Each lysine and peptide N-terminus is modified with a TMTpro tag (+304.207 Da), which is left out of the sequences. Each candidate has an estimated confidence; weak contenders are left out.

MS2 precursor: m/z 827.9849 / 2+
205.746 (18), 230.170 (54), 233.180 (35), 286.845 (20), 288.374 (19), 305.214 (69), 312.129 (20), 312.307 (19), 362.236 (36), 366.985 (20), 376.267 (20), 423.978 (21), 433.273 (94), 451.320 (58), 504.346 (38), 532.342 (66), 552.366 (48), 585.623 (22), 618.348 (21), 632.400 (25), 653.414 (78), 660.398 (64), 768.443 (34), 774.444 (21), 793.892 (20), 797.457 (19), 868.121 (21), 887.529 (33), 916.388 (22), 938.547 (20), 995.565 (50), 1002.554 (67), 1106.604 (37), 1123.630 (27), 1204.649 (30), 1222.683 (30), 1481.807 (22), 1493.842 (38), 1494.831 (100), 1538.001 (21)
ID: GAVQGGLDTTK
Reliability: 0.99
Other contenders: none close
Mods: only the fixed ones
Chemical formula: C59[13C]14H125N15[15N]4O23
Theoretical neutral mass: 1653.9547 Da
Precursor mass error: +0.3 ppm
Bonds covered: 10 of 10
Species: Mus musculus
Observed mass: 1653.955 Da
Peak assignments: y1 = 451.320, y2 = 552.366, y3 = 653.414, y4 = 768.443, y6 = 938.547, y7 = 995.565, y8 = 1123.630, b1 = 362.236, b2 = 433.273, b3 = 532.342, b4 = 660.398, b6 = 774.444, b7 = 887.529, b8 = 1002.554, b10 = 1204.649, y8-NH3 = 1106.604, a3 = 504.346, a4 = 632.400, tag ion = 305.214

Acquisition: Organism: Mus musculus. Recorded for this sample: strain: C57BL/6J; genotype: wild type; mixed in run: ages 6, 15, 24 and 30 months. Enzyme used for proteolysis: trypsin. Which instrument? Orbitrap Fusion Lumos.